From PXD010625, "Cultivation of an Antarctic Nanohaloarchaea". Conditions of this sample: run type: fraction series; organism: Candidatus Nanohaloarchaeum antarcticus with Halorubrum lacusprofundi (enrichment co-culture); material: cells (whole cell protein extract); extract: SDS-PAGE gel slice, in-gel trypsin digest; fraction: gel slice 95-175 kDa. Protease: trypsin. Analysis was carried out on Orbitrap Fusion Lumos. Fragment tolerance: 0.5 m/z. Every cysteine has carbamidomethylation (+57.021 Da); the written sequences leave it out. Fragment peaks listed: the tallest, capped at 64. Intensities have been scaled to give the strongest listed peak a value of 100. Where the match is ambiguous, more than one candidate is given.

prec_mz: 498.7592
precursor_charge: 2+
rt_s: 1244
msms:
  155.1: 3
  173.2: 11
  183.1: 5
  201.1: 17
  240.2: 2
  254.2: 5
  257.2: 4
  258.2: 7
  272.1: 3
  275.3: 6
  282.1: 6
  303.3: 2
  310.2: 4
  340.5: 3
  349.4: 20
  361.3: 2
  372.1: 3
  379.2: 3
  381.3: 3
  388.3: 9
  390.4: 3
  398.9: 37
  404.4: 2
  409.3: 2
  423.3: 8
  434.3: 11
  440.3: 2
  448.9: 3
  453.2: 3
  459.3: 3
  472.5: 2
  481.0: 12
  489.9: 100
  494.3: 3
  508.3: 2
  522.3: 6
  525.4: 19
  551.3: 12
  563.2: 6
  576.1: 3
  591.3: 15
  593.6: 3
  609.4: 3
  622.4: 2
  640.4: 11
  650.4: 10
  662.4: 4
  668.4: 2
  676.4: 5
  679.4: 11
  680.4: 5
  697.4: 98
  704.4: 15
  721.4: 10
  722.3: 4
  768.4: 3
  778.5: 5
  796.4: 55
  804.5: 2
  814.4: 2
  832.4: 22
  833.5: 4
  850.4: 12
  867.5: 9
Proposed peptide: EAVGDHLQK
P(correct): 0.99
Alternatives: n/a
Modified residues: none
Mass error: +0.2 ppm
Neutral mass: 995.504 Da
Residues whose order the peaks leave open: none
Peak annotations: 173.2 = a2+ | 183.1 = b2-H2O+ | 201.1 = b2+ | 257.2 = y2-H2O+ | 258.2 = y2-NH3+ | 272.1 = a3+ | 275.3 = y2+ | 282.1 = b3-H2O+ | 349.4 = y6++ | 388.3 = y3+ | 398.9 = y7++ | 434.3 = y8++ | 489.9 = p-H2O++ | 508.3 = y4-NH3+ | 525.4 = y4+ | 591.3 = b6-H2O+ | 609.4 = b6+ | 622.4 = y5-H2O+ | 640.4 = y5+ | 679.4 = y6-H2O+ | 697.4 = y6+ | 704.4 = b7-H2O+ | 778.5 = y7-H2O+ | 796.4 = y7+ | 832.4 = b8-H2O+ | 850.4 = b8+ | 867.5 = y8+